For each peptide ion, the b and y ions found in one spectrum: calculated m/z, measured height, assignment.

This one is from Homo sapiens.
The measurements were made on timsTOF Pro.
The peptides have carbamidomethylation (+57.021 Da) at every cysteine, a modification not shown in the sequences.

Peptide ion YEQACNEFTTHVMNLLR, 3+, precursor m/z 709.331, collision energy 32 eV
293.113;190 (b2+)
401.287;638 (y3+)
421.172;495 (b3+)
441.753;581 (y7++)
492.209;638 (b4+)
492.276;505 (y8++)
515.330;419 (y4+)
542.800;724 (y9++)
616.334;552 (y10++)
646.370;1000 (y5+)
652.240;791 (b5+)
680.856;543 (y11++)
691.278;381 (b11++)
737.877;486 (y12++)
745.439;448 (y6+)
817.893;1000 (y13++)
853.411;428 (y14++)
882.498;295 (y7+)
917.440;609 (y15++)
919.895;676 (b15++)
981.962;638 (y16++)
983.545;324 (y8+)
1084.593;848 (y9+)
1231.662;95 (y10+)

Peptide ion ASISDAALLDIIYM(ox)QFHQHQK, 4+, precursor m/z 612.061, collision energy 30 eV
275.171;791 (y2+)
412.230;555 (y3+)
540.289;746 (y4+)
545.257;200 (b6+)
550.259;191 (y8++)
616.294;391 (b7+)
631.790;1000 (y9++)
677.348;527 (y5+)
688.332;627 (y10++)
729.378;418 (b8+)
744.874;555 (y11++)
802.388;609 (y12++)
824.416;264 (y6+)
858.930;273 (y13++)
952.475;563 (y7+)
957.489;91 (b10+)
1099.510;209 (y8+)
1262.573;354 (y9+)

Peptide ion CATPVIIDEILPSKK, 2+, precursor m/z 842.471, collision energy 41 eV
232.075;254 (b2+)
275.208;75 (y2+)
333.123;523 (b3+)
362.240;179 (y3+)
459.293;1000 (y4+)
529.244;263 (b5+)
572.377;194 (y5+)
642.328;210 (b6+)
685.461;135 (y6+)
755.412;238 (b7+)
814.503;97 (y7+)
929.530;160 (y8+)
999.482;34 (b9+)
1042.614;317 (y9+)
1112.566;113 (b10+)
1155.698;97 (y10+)
1225.650;100 (b11+)
1351.820;263 (y12+)

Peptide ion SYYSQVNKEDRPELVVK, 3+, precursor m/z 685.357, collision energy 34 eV
246.181;320 (y2+)
251.103;271 (b2+)
414.166;736 (b3+)
458.334;227 (y4+)
478.282;368 (y8++)
501.198;41 (b4+)
587.376;160 (y5+)
606.851;357 (y10++)
663.872;346 (y11++)
684.429;141 (y6+)
685.820;230 (b11++)
713.407;532 (y12++)
728.325;212 (b6+)
777.436;223 (y13++)
798.868;427 (b13++)
820.952;312 (y14++)
840.530;156 (y7+)
855.410;227 (b14++)
902.484;1000 (y15++)
904.944;134 (b15++)
954.479;286 (b16++)
955.557;257 (y8+)
984.015;257 (y16++)
1099.505;178 (b9+)
1212.695;175 (y10+)
1326.738;141 (y11+)
1425.806;108 (y12+)

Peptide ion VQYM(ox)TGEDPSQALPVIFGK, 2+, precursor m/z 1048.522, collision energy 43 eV
351.203;687 (y3+)
391.198;582 (b3+)
464.287;687 (y4+)
538.233;388 (b4+)
639.281;731 (b5+)
660.408;507 (y6+)
696.302;642 (b6+)
825.345;896 (b7+)
844.529;1000 (y8+)
940.372;328 (b8+)
1156.672;851 (y11+)
1252.515;567 (b11+)
1632.757;373 (b15+)

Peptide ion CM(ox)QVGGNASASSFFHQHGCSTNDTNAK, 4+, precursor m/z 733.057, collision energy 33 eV
308.073;233 (b2+)
332.193;483 (y3+)
433.241;336 (y4+)
436.132;216 (b3+)
534.225;86 (y10++)
535.200;190 (b4+)
548.267;689 (y5+)
592.222;233 (b5+)
649.243;345 (b6+)
662.310;422 (y6+)
666.784;396 (y12++)
735.313;1000 (y13++)
763.286;698 (b7+)
763.358;86 (y7+)
799.330;526 (b15++)
808.847;586 (y14++)
834.323;207 (b8+)
850.390;293 (y8+)
882.381;698 (y15++)
921.355;95 (b9+)
925.897;405 (y16++)
960.399;457 (b18++)
969.413;672 (y17++)
1004.932;302 (y18++)
1048.448;759 (y19++)
1067.442;491 (y10+)
1083.931;836 (b20++)
1083.967;86 (y20++)
1204.501;526 (y11+)

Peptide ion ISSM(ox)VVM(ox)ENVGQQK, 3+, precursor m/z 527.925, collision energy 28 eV
275.171;394 (y2+)
403.230;269 (y3+)
435.191;356 (b4+)
460.251;1000 (y4+)
475.224;213 (y8++)
524.758;259 (y9++)
534.259;384 (b5+)
559.320;259 (y5+)
633.328;278 (b6+)
673.363;190 (y6+)
780.363;194 (b7+)
802.405;273 (y7+)
949.441;241 (y8+)
1048.509;144 (y9+)
1147.578;120 (y10+)

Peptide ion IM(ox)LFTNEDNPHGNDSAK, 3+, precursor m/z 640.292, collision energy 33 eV
218.150;96 (y2+)
261.127;623 (b2+)
305.182;354 (y3+)
364.670;240 (y7++)
374.211;447 (b3+)
413.196;344 (y8++)
420.209;253 (y4+)
470.218;145 (y9++)
521.279;57 (b4+)
527.731;176 (y10++)
534.252;243 (y5+)
591.273;1000 (y6+)
592.252;217 (y11++)
622.327;67 (b5+)
649.274;636 (y12++)
699.798;762 (y13++)
728.332;496 (y7+)
736.370;152 (b6+)
773.332;261 (y14++)
807.846;189 (b14++)
825.385;651 (y8+)
829.874;504 (y15++)
865.412;54 (b7+)
903.392;227 (y16++)
939.428;191 (y9+)
1054.455;85 (y10+)
1094.482;96 (b9+)
1183.497;93 (y11+)
1297.540;124 (y12+)
1398.588;101 (y13+)
1545.656;217 (y14+)

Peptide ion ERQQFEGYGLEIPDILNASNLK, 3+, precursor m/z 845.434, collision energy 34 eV
374.240;364 (y3+)
414.210;228 (b3+)
461.272;255 (y4+)
519.736;214 (b8++)
532.309;313 (y5+)
542.268;153 (b4+)
542.803;1000 (y10++)
548.246;241 (b9++)
599.346;316 (y11++)
604.788;252 (b10++)
646.352;323 (y6+)
663.867;184 (y12++)
669.310;299 (b11++)
689.337;95 (b5+)
725.852;214 (b12++)
759.436;340 (y7+)
774.378;299 (b13++)
818.379;208 (b6+)
831.892;214 (b14++)
872.520;136 (y8+)
875.401;37 (b7+)
944.976;150 (b16++)
987.547;252 (y9+)
1038.464;133 (b8+)
1084.600;323 (y10+)
1095.485;235 (b9+)
1194.595;37 (b21++)
1197.684;92 (y11+)
1208.569;92 (b10+)
1326.726;75 (y12+)
1337.612;150 (b11+)
1450.696;34 (b12+)

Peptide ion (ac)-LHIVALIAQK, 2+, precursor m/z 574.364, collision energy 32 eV
275.171;153 (y2+)
293.161;501 (b2+)
346.208;323 (y3+)
406.245;192 (b3+)
459.293;178 (y4+)
505.313;178 (b4+)
572.377;178 (y5+)
576.350;485 (b5+)
643.414;436 (y6+)
689.434;205 (b6+)
742.482;1000 (y7+)
802.519;77 (b7+)
855.566;507 (y8+)
873.556;30 (b8+)
992.625;58 (y9+)
1001.614;58 (b9+)

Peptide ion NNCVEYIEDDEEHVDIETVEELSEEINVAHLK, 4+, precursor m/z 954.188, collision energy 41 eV
389.124;605 (b3+)
397.256;185 (y3+)
468.293;605 (y4+)
488.192;314 (b4+)
526.790;452 (y9++)
570.306;726 (y10++)
617.235;548 (b5+)
626.848;1000 (y11++)
681.404;97 (y6+)
691.370;492 (y12++)
794.488;718 (y7+)
855.949;468 (y15++)
893.382;97 (b7+)
923.531;81 (y8+)
987.905;411 (b16++)
1034.526;81 (y18++)
1052.573;347 (y9+)
1084.060;460 (y19++)
1102.950;718 (b18++)
1139.605;306 (y10+)
1152.484;661 (b19++)
1217.005;355 (b20++)
1252.690;282 (y11+)
1339.146;97 (y23++)
1381.732;81 (y12+)